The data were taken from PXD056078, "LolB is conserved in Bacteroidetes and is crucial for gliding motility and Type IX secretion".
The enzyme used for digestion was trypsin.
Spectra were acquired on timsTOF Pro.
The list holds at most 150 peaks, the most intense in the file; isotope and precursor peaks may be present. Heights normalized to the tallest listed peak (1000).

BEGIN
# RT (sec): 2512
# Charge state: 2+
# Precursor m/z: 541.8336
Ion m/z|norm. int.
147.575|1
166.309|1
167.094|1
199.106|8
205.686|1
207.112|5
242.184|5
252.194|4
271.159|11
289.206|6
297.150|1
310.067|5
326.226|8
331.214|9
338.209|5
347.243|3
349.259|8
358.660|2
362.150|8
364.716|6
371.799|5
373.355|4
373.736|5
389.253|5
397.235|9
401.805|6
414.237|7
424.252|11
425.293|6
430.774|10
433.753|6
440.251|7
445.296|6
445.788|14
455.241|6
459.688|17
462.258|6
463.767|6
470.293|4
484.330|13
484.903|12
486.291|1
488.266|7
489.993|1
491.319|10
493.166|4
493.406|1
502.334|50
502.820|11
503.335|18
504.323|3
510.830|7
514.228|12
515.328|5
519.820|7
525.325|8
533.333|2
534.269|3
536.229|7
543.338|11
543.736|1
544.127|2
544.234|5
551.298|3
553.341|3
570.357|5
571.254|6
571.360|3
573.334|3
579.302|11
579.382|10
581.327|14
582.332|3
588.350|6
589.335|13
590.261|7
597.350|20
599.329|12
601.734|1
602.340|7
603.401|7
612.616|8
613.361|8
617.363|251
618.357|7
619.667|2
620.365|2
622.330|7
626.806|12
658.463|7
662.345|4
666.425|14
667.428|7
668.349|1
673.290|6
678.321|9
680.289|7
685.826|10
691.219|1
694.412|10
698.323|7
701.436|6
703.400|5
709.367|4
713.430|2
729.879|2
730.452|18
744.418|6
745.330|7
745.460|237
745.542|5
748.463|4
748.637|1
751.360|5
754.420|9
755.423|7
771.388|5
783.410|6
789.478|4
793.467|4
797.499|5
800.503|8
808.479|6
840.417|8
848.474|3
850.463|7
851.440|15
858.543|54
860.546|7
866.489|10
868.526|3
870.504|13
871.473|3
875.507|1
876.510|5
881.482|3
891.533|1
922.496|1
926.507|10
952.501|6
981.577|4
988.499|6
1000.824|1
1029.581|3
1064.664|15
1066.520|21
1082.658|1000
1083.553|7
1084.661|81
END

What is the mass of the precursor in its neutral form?
The calculation (m/z − 1.00728) × 2 returns 1081.653 Da.

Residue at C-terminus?
The residue is arginine (R).

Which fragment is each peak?
| m/z | ion |
|---|---|
| 389.253 | y3 |
| 502.334 | y4 |
| 617.363 | y5 |
| 745.460 | y6 |
| 858.543 | y7 |
| 338.209 | b3 |
| 581.327 | b5 |
| 694.412 | b6 |
| 484.330 | y4-H2O |
| 364.716 | y6-NH3++ |
| 207.112 | b2-H2O |
| 1082.658 | precursor |
| 503.335 | y4 M+1 |
| 582.332 | b5 M+1 |

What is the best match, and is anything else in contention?
(pyro)-QIIKDLTIR
ID confidence: 0.99